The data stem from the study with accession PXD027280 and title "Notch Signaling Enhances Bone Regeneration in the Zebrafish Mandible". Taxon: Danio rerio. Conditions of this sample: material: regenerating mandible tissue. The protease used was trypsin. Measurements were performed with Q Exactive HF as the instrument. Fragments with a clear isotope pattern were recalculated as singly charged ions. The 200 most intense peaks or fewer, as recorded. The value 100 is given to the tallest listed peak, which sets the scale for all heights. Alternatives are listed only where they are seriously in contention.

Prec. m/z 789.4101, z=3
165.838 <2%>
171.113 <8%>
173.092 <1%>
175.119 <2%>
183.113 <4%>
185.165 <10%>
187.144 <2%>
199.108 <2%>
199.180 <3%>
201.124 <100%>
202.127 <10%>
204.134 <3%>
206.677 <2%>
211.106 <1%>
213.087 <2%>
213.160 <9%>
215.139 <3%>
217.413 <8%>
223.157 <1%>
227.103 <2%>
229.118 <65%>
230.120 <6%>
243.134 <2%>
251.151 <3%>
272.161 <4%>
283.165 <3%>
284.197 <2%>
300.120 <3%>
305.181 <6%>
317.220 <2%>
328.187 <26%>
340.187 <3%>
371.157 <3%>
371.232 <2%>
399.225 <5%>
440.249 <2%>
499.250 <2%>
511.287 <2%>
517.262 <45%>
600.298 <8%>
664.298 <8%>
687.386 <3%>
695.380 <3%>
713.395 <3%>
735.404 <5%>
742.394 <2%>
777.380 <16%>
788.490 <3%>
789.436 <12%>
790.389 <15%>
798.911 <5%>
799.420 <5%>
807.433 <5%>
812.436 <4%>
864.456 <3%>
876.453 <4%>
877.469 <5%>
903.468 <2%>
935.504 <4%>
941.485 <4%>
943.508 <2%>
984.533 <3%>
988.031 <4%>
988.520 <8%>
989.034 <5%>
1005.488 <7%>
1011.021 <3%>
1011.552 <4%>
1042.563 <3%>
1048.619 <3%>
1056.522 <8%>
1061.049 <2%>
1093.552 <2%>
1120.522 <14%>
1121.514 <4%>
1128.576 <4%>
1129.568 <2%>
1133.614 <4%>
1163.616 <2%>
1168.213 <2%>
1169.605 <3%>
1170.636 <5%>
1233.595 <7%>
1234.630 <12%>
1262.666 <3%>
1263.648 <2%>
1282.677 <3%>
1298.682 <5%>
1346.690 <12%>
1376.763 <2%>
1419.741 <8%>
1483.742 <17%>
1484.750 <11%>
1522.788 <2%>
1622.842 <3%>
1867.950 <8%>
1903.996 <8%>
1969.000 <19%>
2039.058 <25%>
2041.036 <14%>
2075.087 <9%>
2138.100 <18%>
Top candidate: DIVATNGVIHLIDEVLM[+15.9949]PDSAK
Probability correct: 99%
Mods: oxidation on M17
Molecular formula: C103H172N26O35S
Monoisotopic mass: 2365.2199 Da
Precursor mass error: -4.8 ppm
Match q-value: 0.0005
Observed mass: 2365.208 Da
Order not fixed by the main ion series: D1-I2, T5-V8, P18-D19, S20-K22
Fragment ions: y3 (305.18), y5 (517.26), y6 (664.30), y7 (777.38), y8 (876.45), y9 (1005.49), y10 (1120.52), y11 (1233.60), y12 (1346.69), y13 (1483.74), y14^2+ (798.91), y19 (2039.06), y20 (2138.10), b2 (229.12), b3 (328.19), b4 (399.23), b11 (1133.61), y5-H2O (499.25), y6-CH4SO (600.30), y10-CH4SO (1056.52), y11-CH4SO (1169.61), y13-CH4SO (1419.74), y19-H2O^2+ (1011.02), y20-NH3^2+ (1061.05), b2-H2O (211.11), a2 (201.12), a4 (371.23), VA internal (171.11), AT internal (173.09), IV-CO internal (185.17), PD internal (213.09), IV internal (213.16), IH-CO internal (223.16), IH internal (251.15), VAT internal (272.16), IVA internal (284.20), PDS internal (300.12), PDSA internal (371.16), a2 13C (202.13), b2 13C (230.12), y13 13C (1484.75)